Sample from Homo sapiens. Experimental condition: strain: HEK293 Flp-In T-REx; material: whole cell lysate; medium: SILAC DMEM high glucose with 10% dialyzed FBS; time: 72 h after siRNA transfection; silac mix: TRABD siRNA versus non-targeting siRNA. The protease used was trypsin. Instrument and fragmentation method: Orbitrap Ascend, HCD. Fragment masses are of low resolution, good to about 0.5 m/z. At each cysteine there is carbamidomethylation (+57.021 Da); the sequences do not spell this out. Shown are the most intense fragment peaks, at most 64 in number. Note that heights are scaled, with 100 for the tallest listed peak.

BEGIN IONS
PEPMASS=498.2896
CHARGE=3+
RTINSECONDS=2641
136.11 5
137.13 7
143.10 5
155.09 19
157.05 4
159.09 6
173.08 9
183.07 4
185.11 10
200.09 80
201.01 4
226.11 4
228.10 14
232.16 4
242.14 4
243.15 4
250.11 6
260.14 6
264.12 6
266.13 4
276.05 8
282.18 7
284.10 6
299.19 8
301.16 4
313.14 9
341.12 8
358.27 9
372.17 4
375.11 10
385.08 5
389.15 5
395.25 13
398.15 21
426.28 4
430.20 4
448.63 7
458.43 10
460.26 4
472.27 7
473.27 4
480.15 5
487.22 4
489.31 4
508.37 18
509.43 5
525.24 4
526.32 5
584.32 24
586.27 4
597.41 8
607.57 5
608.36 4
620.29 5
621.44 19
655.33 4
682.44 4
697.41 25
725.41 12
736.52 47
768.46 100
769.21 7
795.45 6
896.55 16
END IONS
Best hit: IQQLTALGAAQATAK(+8)
Reliability: firm
Also possible: none close
Modifications: a heavy SILAC label on K15
Formula: C58[13C]6H113N17[15N]2O21
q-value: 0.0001
Organism: Homo sapiens
Neutral mass: 1491.847 Da
Labelled peaks:
| m/z | ion |
|---|---|
| 137.13 | y1-H2O |
| 155.09 | y1 |
| 200.09 | y4^2+ |
| 226.11 | y2 |
| 242.14 | b2 |
| 299.19 | y6^2+ |
| 398.15 | y4 |
| 508.37 | y5-H2O |
| 509.43 | y5-H2O isotope |
| 526.32 | y5 |
| 584.32 | b5 |
| 597.41 | y6 |
| 655.33 | b6 |
| 725.41 | y8 |
| 768.46 | b7 |
| 896.55 | b9 |